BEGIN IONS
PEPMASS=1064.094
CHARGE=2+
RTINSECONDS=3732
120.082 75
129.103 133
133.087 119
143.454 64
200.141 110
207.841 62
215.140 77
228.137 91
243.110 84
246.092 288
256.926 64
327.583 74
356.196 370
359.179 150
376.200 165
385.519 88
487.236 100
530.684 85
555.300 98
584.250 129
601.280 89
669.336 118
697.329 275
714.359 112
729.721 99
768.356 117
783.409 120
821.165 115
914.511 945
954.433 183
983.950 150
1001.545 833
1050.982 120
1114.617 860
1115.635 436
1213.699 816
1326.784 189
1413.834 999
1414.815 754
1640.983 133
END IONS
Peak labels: 914.511 is y8; 1114.617 is y10; 1001.545 is y9; 1213.699 is y11; 356.196 is internal-NIQ; 246.092 is b2; 1326.784 is y12; 376.200 is y3; 359.179 is b3; 584.250 is b5-NH3; 714.359 is b6; 200.141 is internal-NI-CO; 487.236 is b4; 228.137 is internal-NI; 601.280 is b5; 243.110 is internal-QN
Candidate sequences:
1. MNIQNISIVLSPTVQISNR [0.99]
PTMs: none | Elemental formula: C91H159N27O29S | Monoisotopic mass: 2126.1518 Da | Backbone bonds with an ion: 11 of 18 | Taxon: Homo sapiens | Residues the ladder does not order: M1-N2, P12-I16, S17-R19

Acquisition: The sample was sourced from Homo sapiens. Proteins were cut into peptides with trypsin. Method used for fragmentation: HCD.